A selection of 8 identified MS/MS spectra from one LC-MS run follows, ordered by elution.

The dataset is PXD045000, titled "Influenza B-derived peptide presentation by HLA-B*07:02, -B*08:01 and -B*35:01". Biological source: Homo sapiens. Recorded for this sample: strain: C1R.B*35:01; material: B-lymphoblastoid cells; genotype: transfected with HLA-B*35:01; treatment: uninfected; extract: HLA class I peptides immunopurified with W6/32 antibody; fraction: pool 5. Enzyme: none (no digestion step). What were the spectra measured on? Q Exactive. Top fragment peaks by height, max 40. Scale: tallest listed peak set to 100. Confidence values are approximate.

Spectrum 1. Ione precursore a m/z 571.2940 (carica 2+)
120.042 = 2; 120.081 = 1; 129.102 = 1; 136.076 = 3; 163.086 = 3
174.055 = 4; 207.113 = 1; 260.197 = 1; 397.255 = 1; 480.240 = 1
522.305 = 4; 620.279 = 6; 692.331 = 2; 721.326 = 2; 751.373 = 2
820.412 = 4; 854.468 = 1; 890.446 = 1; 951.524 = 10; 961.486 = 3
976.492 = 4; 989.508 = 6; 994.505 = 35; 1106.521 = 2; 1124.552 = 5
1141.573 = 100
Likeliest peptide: YARNDTVRF
Match confidence: 90%
Other contenders: -
Organism: Homo sapiens
Interpreted peaks: y4 at 522.31, y6 at 751.37, b5 at 620.28, b6 at 721.33, b8 at 976.49, y7-NH3 at 890.45, y8-NH3 at 961.49, b8-NH3²⁺ at 480.24, a2 at 207.11, p at 1141.57, imm F at 120.08, imm Y at 136.08

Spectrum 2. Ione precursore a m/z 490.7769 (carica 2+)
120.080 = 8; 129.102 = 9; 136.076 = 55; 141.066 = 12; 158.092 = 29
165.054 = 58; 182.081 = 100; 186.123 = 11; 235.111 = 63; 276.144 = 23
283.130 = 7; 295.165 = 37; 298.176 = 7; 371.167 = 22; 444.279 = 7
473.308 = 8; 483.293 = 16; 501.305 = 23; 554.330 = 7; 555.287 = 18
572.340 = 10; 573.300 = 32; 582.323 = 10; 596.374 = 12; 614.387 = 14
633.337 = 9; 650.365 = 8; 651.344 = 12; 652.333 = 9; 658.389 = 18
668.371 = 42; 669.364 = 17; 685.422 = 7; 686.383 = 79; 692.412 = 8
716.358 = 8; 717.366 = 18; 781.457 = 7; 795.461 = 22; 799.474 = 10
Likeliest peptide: NAGKTTILY
Match confidence: 85%
Other contenders: SAANKTIIY (10%)
Another sequence also explains some of the peaks.
Interpreted peaks (first sequence): y1 at 182.08, y2 at 295.17, y7 at 795.46, b6 at 573.30, b7 at 686.38, b8 at 799.47, b6-H2O at 555.29, b7-H2O at 668.37, b8-H2O at 781.46, a2 at 158.09, a7 at 658.39, internal GK at 186.12, internal KTTI at 444.28, imm Y at 136.08

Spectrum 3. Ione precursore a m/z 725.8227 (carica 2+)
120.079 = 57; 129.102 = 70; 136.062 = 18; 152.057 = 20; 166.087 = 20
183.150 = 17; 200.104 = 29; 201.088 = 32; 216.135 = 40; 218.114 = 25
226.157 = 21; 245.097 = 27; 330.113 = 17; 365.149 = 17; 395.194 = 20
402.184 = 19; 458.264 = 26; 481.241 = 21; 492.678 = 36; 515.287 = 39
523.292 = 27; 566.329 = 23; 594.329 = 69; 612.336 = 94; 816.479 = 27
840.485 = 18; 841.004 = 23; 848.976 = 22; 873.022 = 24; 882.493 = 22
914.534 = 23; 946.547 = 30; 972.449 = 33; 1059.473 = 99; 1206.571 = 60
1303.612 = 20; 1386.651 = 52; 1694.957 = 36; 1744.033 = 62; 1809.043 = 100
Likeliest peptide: M[Oxidation]PFSGGQDSFSKF
Match confidence: 90%
Other contenders: -
Organism: Homo sapiens
Interpreted peaks: y1 at 166.09, y9 at 972.45, y10 at 1059.47, y12 at 1303.61, b2 at 245.10

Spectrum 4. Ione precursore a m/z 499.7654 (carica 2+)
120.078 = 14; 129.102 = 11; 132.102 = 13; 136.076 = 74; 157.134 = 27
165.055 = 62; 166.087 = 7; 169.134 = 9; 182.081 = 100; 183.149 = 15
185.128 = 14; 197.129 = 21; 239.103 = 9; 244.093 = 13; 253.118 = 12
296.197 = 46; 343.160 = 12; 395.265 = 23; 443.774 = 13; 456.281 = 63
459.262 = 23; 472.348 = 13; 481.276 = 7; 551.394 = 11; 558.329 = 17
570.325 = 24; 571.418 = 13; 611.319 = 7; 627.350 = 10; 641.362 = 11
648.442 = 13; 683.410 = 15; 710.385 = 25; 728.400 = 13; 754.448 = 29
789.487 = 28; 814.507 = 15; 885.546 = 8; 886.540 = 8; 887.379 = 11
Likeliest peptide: VPVVYSTAY
Match confidence: 99%
Other contenders: -
Organism: Homo sapiens
Interpreted peaks: y1 at 182.08, y2 at 253.12, b2 at 197.13, b3 at 296.20, b4 at 395.27, b5 at 558.33, b6-H2O at 627.35, b7-H2O at 728.40, a2 at 169.13, internal PVVY at 459.26, imm Y at 136.08

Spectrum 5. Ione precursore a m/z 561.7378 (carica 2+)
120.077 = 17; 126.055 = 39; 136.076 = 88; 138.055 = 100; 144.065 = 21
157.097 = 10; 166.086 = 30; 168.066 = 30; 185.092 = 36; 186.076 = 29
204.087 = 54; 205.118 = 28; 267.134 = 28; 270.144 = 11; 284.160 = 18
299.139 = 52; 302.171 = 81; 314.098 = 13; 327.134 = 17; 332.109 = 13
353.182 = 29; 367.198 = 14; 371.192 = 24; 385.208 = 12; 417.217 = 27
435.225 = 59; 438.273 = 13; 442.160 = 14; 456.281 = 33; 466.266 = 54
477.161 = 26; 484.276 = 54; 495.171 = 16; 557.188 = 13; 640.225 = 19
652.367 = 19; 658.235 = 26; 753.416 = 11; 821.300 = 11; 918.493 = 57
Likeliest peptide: YYDDTYPSV
Match confidence: 99%
Other contenders: -
Organism: Homo sapiens
Interpreted peaks: y2 at 205.12, y3 at 302.17, b2 at 327.13, b3 at 442.16, b4 at 557.19, b5 at 658.24, b6 at 821.30, y3-H2O at 284.16, b5-H2O at 640.23, a2 at 299.14, internal DDT-H2O at 314.10, internal DDT at 332.11, internal YDDT at 495.17, imm Y at 136.08

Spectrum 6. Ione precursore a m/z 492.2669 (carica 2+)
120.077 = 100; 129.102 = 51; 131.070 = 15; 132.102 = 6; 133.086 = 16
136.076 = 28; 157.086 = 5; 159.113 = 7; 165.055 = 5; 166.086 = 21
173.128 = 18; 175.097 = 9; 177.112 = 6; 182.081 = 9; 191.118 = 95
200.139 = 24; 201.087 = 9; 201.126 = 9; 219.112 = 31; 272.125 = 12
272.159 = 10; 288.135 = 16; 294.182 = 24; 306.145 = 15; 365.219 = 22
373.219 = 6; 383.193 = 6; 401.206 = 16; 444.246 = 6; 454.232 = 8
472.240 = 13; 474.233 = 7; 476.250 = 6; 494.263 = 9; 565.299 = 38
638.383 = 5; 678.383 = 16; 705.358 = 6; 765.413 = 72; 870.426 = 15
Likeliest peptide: AFSLAEAKF
Match confidence: 99%
Other contenders: -
Organism: Homo sapiens
Interpreted peaks: y1 at 166.09, y2 at 294.18, y3 at 365.22, y4 at 494.26, y5 at 565.30, y6 at 678.38, y7 at 765.41, b2 at 219.11, b3 at 306.15, y4-H2O at 476.25, b3-H2O at 288.14, a2 at 191.12, internal AK at 200.14, internal AE at 201.09, internal AEA at 272.13, internal SLA at 272.16, internal SLAE at 401.21

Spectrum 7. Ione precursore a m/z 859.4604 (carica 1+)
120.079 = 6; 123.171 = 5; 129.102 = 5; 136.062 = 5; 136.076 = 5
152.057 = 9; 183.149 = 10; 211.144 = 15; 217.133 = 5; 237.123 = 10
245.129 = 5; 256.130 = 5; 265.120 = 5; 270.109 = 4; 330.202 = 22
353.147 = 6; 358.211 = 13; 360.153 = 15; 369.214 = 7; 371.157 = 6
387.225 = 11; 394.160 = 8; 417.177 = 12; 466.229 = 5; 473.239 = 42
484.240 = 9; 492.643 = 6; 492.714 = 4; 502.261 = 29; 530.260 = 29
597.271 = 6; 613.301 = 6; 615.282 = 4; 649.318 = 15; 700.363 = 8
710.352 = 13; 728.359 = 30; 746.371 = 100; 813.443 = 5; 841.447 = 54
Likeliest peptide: LPFDGPTL
Match confidence: 99%
Other contenders: -
Organism: Homo sapiens
Interpreted peaks: y3 at 330.20, y4 at 387.23, y6 at 649.32, y7 at 746.37, b2 at 211.14, b3 at 358.21, b4 at 473.24, b5 at 530.26, b7 at 728.36, y4-H2O at 369.21, y5-H2O at 484.24, b7-H2O at 710.35, a2 at 183.15, a5 at 502.26, a7 at 700.36, p-H2O at 841.45, internal PF-CO at 217.13, internal PF at 245.13, internal GPT at 256.13, internal DGP at 270.11, internal PFD at 360.15, internal DGPT at 371.16, internal PFDG at 417.18, imm F at 120.08

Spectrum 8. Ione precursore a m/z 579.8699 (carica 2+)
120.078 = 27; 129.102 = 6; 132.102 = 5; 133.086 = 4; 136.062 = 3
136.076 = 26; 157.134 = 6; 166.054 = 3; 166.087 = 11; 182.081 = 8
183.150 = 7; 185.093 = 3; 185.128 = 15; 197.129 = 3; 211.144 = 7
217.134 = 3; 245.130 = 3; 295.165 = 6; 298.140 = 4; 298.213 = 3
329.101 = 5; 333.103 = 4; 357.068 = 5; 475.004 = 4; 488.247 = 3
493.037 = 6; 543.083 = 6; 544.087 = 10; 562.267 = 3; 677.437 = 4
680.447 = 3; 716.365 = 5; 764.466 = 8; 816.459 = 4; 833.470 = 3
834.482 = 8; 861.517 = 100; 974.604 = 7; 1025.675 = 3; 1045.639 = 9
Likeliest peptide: IALPSLRILY
Match confidence: 99%
Other contenders: -
Organism: Homo sapiens
Interpreted peaks: y1 at 182.08, y2 at 295.17, y5 at 677.44, y6 at 764.47, y7 at 861.52, y8 at 974.60, y9 at 1045.64, b2 at 185.13, b3 at 298.21, a2 at 157.13, internal LP-CO at 183.15, internal PS at 185.09, internal LP at 211.14, internal PSLRIL at 680.45, imm Y at 136.08